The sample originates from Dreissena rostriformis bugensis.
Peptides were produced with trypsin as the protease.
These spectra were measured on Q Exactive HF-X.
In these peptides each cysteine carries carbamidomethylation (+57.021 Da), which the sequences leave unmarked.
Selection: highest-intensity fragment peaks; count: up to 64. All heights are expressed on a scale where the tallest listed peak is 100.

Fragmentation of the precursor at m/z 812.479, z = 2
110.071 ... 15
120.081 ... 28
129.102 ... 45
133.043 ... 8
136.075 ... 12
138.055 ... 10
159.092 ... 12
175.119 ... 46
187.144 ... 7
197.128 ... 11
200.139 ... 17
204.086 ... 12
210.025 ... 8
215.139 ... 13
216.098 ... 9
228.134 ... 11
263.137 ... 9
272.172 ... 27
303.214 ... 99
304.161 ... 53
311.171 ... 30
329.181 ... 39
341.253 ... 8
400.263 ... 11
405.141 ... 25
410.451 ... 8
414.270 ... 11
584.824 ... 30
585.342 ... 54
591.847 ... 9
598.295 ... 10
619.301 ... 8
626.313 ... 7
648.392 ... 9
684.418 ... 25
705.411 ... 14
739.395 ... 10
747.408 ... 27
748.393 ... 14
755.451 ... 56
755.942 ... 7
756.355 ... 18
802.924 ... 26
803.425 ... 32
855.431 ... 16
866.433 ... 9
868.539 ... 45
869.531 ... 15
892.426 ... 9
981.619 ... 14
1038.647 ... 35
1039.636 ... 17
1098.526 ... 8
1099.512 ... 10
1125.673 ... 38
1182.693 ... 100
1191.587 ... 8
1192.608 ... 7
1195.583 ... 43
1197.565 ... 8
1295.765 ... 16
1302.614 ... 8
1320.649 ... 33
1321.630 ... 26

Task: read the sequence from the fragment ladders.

Given a precursor m/z of 812.479 and a charge of 2+, the neutral mass equals 1622.943 Da.

y ladder, starting at 19.018 for water plus a proton, read from the C-terminus:
y1 175.119: +156.101 = R
y2 272.172: +97.053 = P
y3 400.263: +128.091 = K
y5 585.342: +185.079 = possibly A + N, or G + Q
y6 684.418: +99.076 = V
y7 755.451: +71.033 = A
y8 868.539: +113.088 = L/I
y9 981.619: +113.080 = L/I
y10 1038.647: +57.028 = G
y11 1125.673: +87.026 = S
y12 1182.693: +57.020 = G
y13 1295.765: +113.072 = L/I
Gap between the last y ion and the whole peptide (MH+): 328.19 = a stretch of undetermined residues

b ladder as read from the N-terminus, with a proton (1.007) as the base:
b2 215.139: +214.132 = possibly L/I + T
b3 329.181: +114.042 = N

That gives <gap 214.132>NLGSGLLAV<gap 185.079>KPR; these steps do not settle the rest. L is written for L/I.

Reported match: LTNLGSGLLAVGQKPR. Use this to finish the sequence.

214.132 Da is LT, whose residues add up to 214.132.
185.079 Da is GQ, whose residues add up to 185.080.
The whole peptide comes to 1622.947 Da, against 1622.943 measured.

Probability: 99%
Interpreted peaks:
mz,ion
175.12,y1
272.17,y2
400.26,y3
585.34,y5
684.42,y6
755.45,y7
868.54,y8
981.62,y9
1038.65,y10
1125.67,y11
1182.69,y12
591.85,y12(2+)
1295.77,y13
648.39,y13(2+)
705.41,y14(2+)
755.94,y15(2+)
215.14,b2
329.18,b3
197.13,b2-18
311.17,b3-18
626.31,b7-17
739.40,b8-17
187.14,a2
200.14,int(NL-28)
216.10,int(TN)
228.13,int(NL)